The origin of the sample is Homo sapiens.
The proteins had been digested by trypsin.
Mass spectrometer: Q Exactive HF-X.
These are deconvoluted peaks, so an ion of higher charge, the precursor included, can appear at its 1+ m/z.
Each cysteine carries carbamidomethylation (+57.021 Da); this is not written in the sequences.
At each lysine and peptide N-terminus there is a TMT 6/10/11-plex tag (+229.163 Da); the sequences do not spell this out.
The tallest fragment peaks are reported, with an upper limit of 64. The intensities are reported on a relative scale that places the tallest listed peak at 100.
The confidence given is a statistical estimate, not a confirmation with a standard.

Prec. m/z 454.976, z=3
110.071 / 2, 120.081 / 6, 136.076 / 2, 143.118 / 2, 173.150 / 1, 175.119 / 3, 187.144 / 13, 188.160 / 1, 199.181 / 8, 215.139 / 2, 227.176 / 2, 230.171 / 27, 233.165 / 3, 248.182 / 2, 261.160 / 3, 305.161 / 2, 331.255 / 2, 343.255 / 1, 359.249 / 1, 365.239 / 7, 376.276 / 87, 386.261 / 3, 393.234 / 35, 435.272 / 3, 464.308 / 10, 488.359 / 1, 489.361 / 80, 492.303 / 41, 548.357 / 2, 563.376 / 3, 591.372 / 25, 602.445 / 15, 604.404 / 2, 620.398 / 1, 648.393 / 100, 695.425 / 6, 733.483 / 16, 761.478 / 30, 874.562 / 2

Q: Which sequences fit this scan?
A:
- YVVGLIIK | confident, 99%

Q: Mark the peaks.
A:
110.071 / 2 none, 120.081 / 6 none, 136.076 / 2 Imm-Y, 143.118 / 2 none, 173.150 / 1 none, 175.119 / 3 none, 187.144 / 13 none, 188.160 / 1 none, 199.181 / 8 LI-CO internal, 215.139 / 2 none, 227.176 / 2 LI internal, 230.171 / 27 intact tag, 233.165 / 3 none, 248.182 / 2 none, 261.160 / 3 none, 305.161 / 2 none, 331.255 / 2 none, 343.255 / 1 none, 359.249 / 1 y1-NH3, 365.239 / 7 a1, 376.276 / 87 y1, 386.261 / 3 none, 393.234 / 35 b1, 435.272 / 3 none, 464.308 / 10 a2, 488.359 / 1 none, 489.361 / 80 y2, 492.303 / 41 b2, 548.357 / 2 none, 563.376 / 3 a3, 591.372 / 25 b3, 602.445 / 15 y3, 604.404 / 2 none, 620.398 / 1 a4, 648.393 / 100 b4, 695.425 / 6 none, 733.483 / 16 a5, 761.478 / 30 b5, 874.562 / 2 b6

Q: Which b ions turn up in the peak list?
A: b1, b2, b3, b4, b5 and b6.

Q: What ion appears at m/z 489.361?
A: m/z 489.361 is due to y2, that is, the last 2 residues (IK), charge 1+.

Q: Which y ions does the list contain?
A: y1, y2 and y3.